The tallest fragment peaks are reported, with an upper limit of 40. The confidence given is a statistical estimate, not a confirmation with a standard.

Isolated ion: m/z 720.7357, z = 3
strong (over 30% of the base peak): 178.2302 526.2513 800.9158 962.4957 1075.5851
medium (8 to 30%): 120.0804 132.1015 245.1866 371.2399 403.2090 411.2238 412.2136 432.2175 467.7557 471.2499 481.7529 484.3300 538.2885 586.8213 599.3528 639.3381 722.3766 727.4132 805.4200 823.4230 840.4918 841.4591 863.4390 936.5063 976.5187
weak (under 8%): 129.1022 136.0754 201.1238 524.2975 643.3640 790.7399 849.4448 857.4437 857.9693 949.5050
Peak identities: 132.1015 is y1 +L | 245.1866 is y2 +I | 863.4390 is b8 | 432.2175 is b8^2 | 962.4957 is b9 +V | 481.7529 is b9^2 | 1075.5851 is b10 +L | 538.2885 is b10^2 | 586.8213 is b11^2 +P | 643.3640 is b12^2 +L | 800.9158 is b15^2 +AED | 949.5050 is b18-18^2 | 411.2238 is PLAE internal | 526.2513 is PLAED internal | 639.3381 is PLAEDI internal
Proposed peptides: {"VPTAHLEDVLPLAEDITTIL": 0.90}
Molecular formula: C98H162N22O32 | Calculated monoisotopic mass: 2159.1726 Da | Error: +5.9 ppm | Share of listed intensity explained: 54% | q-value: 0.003 | Source protein: Vitamin D-binding protein (GC, Q3MHN5) | Position in protein: 243-262 | Precursor neutral mass: 2159.185 Da | Cleavage: one end was not made by the enzyme | Order not fixed by the main ion series: V1-D8, A13-D15, I16-T18

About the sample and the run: The sample derives from Mus musculus. The sample: strain: MIN6; material: small extracellular vesicles from beta cells. Cleavage enzyme: trypsin. Note that the data were acquired on Orbitrap Fusion Lumos with HCD fragmentation.